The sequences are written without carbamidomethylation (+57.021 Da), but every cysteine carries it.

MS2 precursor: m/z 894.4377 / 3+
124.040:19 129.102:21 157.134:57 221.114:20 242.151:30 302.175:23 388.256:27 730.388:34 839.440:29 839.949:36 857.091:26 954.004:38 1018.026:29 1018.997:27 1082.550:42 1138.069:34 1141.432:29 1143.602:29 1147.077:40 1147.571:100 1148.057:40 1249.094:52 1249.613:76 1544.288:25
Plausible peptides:
- LAGM[Oxidation]EEEDLAFSTKEEQQQLLQK: high
Modified residues: oxidation on M4 | Calculated monoisotopic mass: 2680.2902 Da | Precursor mass error: +0.4 ppm | Explained intensity: 63% | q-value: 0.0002 | Protein: General transcription and DNA repair factor IIH helicase/translocase subunit XPB (ERCC3, P19447) | Organism: Homo sapiens | Neutral mass: 2680.291 Da | Order taken from the database: L1-A2, E7-L9, A10-F11, S12-K14, E15-L20, L21-K23
Fragment annotation: 388.256 (y3) | 1143.602 (y9) | 730.388 (y12^2+) | 839.440 (y14^2+) | 1018.026 (y17^2+) | 1082.550 (y18^2+) | 1147.077 (y19^2+) | 1249.094 (y21^2+) | 242.151 (b3) | 129.102 (y1-H2O) | 1138.069 (y19-H2O^2+) | 157.134 (a2) | 839.949 (y14^2+ iso1) | 1147.571 (y19^2+ iso1)

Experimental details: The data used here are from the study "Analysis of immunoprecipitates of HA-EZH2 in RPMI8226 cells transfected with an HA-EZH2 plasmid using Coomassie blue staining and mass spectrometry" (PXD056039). organism=Homo sapiens. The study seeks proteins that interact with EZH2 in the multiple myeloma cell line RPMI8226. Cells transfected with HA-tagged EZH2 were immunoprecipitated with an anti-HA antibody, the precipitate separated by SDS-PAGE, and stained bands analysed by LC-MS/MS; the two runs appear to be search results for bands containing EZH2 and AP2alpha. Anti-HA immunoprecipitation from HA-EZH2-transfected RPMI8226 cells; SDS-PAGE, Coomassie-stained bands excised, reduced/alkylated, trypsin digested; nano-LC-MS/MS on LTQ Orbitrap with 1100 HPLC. Sample details: strain: RPMI8226; material: myeloma cell line immunoprecipitate; genotype: transfected with HA-EZH2 plasmid; treatment: anti-HA immunoprecipitation (bait HA-EZH2); extract: anti-HA immunoprecipitate, SDS-PAGE gel band, trypsin digest. Protease for the digest: trypsin. How were the spectra acquired? On LTQ Orbitrap, using HCD.